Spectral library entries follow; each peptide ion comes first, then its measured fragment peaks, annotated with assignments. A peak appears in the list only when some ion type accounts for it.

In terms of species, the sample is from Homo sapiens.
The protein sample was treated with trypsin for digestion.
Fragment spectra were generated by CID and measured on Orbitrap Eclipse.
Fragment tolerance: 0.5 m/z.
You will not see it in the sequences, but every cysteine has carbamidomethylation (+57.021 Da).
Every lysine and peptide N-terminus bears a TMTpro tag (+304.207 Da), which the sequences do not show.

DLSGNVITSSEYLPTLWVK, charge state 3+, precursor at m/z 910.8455
451.32[386] "y1",524.35[212] "y6²⁺",550.44[312] "y2",695.45[226] "b11-H2O²⁺",704.62[128] "b11²⁺",736.48[796] "y3"
737.48[119] "y3 iso1",786.00[842] "b12²⁺",842.59[917] "b13²⁺",849.57[96] "y4",864.78[81] "y12²⁺",872.55[154] "b6-H2O"
988.96[680] "b16-H2O²⁺",998.23[258] "b16²⁺",1003.53[226] "b7",1047.66[1000] "y6",1048.66[214] "y6 iso1",1091.26[559] "b17²⁺"
1104.58[93] "b8",1140.71[727] "b18²⁺",1160.73[145] "y7",1161.71[126] "y7 iso1",1191.64[84] "b9",1570.90[80] "b12"
1683.87[267] "b13",1684.90[108] "b13 iso1"
Probability: 99%